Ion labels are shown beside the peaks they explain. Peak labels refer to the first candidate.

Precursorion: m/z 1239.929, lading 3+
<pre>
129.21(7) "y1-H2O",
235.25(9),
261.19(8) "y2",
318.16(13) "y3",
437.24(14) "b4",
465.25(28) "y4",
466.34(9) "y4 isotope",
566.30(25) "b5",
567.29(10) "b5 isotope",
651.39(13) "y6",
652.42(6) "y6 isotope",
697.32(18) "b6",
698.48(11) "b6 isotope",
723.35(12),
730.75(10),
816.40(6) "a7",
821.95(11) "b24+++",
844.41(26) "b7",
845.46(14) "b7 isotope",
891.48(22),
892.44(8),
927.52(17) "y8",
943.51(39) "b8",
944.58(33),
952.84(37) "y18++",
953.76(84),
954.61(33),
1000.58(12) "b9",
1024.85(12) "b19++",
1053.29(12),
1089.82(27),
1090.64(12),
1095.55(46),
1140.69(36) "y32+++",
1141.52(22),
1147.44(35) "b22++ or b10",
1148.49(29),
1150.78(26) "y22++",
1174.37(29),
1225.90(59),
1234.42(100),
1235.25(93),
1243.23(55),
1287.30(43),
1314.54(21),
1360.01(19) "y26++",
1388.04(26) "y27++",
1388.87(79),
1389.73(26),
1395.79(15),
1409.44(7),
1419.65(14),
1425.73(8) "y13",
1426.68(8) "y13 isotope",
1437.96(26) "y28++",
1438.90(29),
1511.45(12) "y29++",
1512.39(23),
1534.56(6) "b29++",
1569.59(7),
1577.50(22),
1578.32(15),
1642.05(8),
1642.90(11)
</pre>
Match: TPTHEMFVGFSPSPVAQPHSSAGLNVDFESVFGNK, 99%
PTMs: none
Elemental formula: C167H245N43O52S
Theoretical neutral mass: 3716.7569 Da
Bond coverage: 17 of 34
From protein: Phosphatidylinositol-binding clathrin assembly protein (Picalm, Q7M6Y3)
Protein positions: 462-496
Taxon: Mus musculus
Observed mass: 3716.765 Da

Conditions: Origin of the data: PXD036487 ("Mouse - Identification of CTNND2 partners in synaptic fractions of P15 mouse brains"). In terms of species, the sample is from Mus musculus. The sample: strain: Swiss; material: brain synaptic membrane fraction; time: postnatal day 15. The proteins were cleaved with trypsin. Acquisition: HCD on Orbitrap Fusion. Fragments were measured at unit resolution, so match them within 0.5 m/z.